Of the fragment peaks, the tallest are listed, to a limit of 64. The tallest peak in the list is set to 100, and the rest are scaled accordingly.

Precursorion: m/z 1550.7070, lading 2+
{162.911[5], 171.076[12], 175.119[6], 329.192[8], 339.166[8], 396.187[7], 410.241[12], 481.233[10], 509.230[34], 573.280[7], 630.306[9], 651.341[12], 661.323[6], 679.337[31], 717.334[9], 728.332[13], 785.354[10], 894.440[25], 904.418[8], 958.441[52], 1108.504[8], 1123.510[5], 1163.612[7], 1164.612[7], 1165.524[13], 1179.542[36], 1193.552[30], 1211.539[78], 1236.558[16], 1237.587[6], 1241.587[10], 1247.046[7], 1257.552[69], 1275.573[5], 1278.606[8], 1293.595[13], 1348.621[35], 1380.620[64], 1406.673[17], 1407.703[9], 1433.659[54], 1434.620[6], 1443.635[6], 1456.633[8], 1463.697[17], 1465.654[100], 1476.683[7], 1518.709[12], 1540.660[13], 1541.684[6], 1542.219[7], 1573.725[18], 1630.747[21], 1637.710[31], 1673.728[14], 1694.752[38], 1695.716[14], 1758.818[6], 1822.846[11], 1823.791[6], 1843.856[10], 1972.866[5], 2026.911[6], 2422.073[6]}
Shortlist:
#1 GLP[+15.9949]GPP[+15.9949]GAP[+15.9949]GPQGFQGPPGEP[+15.9949]GEP[+15.9949]GASGPM[+15.9949]GPR [65%]
Observed mass: 3099.399 Da
What each peak is: 171.076 [P[+15.9949]G internal], 175.119 [y1], 329.192 [y3], 339.166 [PP[+15.9949]GA internal], 396.187 [P[+15.9949]GPQ internal], 573.280 [y5], 630.306 [y6], 651.341 [a8], 661.323 [b8-H2O], 679.337 [b8], 717.334 [y7], 894.440 [y10-CH4SO], 958.441 [y10], 1179.542 [y25-CH4SO++], 1193.552 [y13-CH4SO], 1211.539 [y25++], 1247.046 [y26++], 1257.552 [y13], 1275.573 [y27++], 1278.606 [b14], 1348.621 [y29-CH4SO++], 1380.620 [y29++], 1406.673 [b15], 1433.659 [y31-CH4SO++], 1443.635 [y15], 1456.633 [y31-H2O++], 1463.697 [b16], 1465.654 [y31++], 1518.709 [precursor-CH4SO++], 1540.660 [y16], 1541.684 [precursor-H2O++], 1542.219 [precursor-NH3++], 1573.725 [y17-CH4SO], 1630.747 [y18-CH4SO], 1637.710 [y17], 1694.752 [y18], 1843.856 [b20], 2026.911 [y21], 2422.073 [y25]

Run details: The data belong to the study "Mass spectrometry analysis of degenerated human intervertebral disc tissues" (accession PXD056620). Sample species: Homo sapiens. Degenerated human intervertebral disc tissues from patients undergoing surgery for low back pain were graded histologically as mild or severe degeneration. Label-free proteomics compared protein abundance between the two groups, with matched plasma also analysed. Sample details: material: intervertebral disc; clinical group: degenerative disc disease. Protease: trypsin. The instrument in this experiment was Q Exactive HF; ions were fragmented by HCD.